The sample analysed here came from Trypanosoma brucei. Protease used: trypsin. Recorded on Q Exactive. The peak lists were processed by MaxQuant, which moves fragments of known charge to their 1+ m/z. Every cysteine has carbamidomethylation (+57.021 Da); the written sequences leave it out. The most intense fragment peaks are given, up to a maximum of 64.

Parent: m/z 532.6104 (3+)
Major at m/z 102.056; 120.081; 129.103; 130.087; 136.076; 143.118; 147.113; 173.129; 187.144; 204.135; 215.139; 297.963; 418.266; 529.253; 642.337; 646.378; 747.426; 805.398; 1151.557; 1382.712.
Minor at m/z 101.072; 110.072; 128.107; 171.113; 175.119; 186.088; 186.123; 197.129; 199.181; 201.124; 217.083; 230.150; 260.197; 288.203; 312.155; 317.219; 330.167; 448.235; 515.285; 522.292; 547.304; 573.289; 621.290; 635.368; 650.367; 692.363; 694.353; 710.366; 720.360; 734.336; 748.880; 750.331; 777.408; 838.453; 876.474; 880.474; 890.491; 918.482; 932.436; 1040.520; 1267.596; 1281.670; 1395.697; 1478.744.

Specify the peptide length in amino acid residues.
14 residues long.

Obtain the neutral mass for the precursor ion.
It is 1594.809 Da, since (m/z − 1.00728) × 3 gives that value.

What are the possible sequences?
VTKEDFETIDTLGK
Chance of being right: 0.99

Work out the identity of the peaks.
ion	m/z
imm(E)	102.056
imm(F)	120.081
y1-H2O	129.103
y1-NH3	130.087
y1	147.113
a2	173.129
y2-H2O	186.123
b2	201.124
y2	204.135
int. TID-H2O	312.155
y3	317.219
int. TID	330.167
y4	418.266
y5-H2O	515.285
b5	573.289
y6	646.378
a6	692.363
b6	720.360
y7	747.426
y13++	748.880
y8	876.474
b8-H2O	932.436
y12	1395.697
y13-H2O	1478.744